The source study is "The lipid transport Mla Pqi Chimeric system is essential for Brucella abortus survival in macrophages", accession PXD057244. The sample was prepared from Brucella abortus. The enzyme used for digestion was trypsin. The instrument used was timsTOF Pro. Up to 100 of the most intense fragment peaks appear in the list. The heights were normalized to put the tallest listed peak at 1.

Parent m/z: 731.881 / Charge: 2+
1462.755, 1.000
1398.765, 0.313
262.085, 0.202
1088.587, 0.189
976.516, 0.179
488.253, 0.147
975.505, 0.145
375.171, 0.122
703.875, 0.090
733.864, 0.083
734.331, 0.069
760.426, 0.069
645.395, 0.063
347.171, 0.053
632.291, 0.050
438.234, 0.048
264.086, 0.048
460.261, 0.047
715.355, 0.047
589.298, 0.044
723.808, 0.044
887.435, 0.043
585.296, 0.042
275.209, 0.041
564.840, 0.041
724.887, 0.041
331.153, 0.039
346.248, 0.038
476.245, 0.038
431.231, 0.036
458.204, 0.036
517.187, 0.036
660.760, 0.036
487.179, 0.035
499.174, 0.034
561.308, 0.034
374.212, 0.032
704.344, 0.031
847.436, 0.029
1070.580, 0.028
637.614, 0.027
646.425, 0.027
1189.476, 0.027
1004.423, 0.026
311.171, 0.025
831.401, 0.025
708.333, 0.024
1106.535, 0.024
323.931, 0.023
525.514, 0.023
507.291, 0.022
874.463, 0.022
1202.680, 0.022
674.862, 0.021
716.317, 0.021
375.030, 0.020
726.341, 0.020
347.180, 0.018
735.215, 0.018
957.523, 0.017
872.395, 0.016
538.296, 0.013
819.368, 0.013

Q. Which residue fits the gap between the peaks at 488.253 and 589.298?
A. Measured gap 101.045 versus residue mass 101.048: a match to threonine (T).

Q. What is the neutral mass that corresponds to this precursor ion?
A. Taking the proton mass 1.00728 off the m/z and then multiplying by 2 gives 1461.747 Da.

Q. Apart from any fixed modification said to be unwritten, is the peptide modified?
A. Yes, list oxidation on M3.

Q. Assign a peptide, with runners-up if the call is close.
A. GGM[+15.9949]ILTNDADIAKK
Est. probability: 99%

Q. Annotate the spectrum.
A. 262.085 b3, 275.209 y2, 311.171 b4-64, 346.248 y3, 374.212 internal M[+15.9949]IL, 375.171 b4, 431.231 internal GM[+15.9949]IL, 460.261 a5, 488.253 b5, 561.308 a6, 589.298 b6, 645.395 y6, 674.862 y12^2+, 760.426 y7, 872.395 b9-17, 874.463 y8, 975.505 y9, 1004.423 b10, 1070.580 y10-18, 1088.587 y10, 1462.755 precursor

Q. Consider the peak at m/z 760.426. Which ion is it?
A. That's y7 at m/z 760.426, in other words the last 7 residues (DADIAKK), charge 1+.

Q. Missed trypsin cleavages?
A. The missed-cleavage count is 1, with no cut after K13.